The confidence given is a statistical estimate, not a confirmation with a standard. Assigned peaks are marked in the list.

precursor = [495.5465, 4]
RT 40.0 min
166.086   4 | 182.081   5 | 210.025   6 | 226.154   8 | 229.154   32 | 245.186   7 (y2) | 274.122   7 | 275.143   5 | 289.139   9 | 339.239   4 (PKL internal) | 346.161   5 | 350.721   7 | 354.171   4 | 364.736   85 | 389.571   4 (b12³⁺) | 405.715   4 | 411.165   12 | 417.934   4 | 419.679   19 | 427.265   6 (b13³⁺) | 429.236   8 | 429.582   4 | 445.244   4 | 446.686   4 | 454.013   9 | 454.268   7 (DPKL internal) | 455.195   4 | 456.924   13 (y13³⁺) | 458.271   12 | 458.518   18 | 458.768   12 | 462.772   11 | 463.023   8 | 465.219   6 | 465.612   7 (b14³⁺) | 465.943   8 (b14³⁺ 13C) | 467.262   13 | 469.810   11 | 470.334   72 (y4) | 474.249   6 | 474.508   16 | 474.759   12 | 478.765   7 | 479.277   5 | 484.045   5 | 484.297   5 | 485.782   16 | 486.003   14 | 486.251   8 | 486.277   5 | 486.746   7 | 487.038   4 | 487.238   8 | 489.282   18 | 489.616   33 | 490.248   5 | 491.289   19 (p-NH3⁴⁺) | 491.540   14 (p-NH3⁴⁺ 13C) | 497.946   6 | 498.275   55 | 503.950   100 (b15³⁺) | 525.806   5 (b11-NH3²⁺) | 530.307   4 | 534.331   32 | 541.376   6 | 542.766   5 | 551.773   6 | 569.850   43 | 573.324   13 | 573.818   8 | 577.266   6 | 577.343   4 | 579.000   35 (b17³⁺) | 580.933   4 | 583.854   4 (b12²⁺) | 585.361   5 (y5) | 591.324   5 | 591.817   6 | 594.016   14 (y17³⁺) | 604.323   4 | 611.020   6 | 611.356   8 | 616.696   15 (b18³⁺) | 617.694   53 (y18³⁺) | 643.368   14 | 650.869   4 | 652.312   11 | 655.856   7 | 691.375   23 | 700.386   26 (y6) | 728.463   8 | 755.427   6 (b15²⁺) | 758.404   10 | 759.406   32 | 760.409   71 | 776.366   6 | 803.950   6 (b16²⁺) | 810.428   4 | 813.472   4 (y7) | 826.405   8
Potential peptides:
1. KAALARAAGEKVLDDPKLL [0.99]
Calculated mass: 1978.1575 Da
Mass error: -0.3 ppm
Intensity explained: 32%
Protein match: Ribosomal RNA-processing protein 14/surfeit locus protein 6 C-terminal domain-containing protein (CHLRE_02g082300v5, A0A2K3E0K0)
Organism: Chlamydomonas reinhardtii
Precursor neutral mass: 1978.157 Da
Order not shown by the fragments: A3-R6, A7-V12

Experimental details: The sample is from Chlamydomonas reinhardtii. Experimental condition: run type: fraction series; strain: UTEX 90; material: whole-cell native extract; treatment: DSSO crosslinking (0.5 mM, 1 hour); extract: size exclusion chromatography fraction of native extract; fraction: SEC fraction 15. The proteins were cleaved with chymotrypsin. Spectra from Orbitrap Fusion Lumos, fragmentation method CID.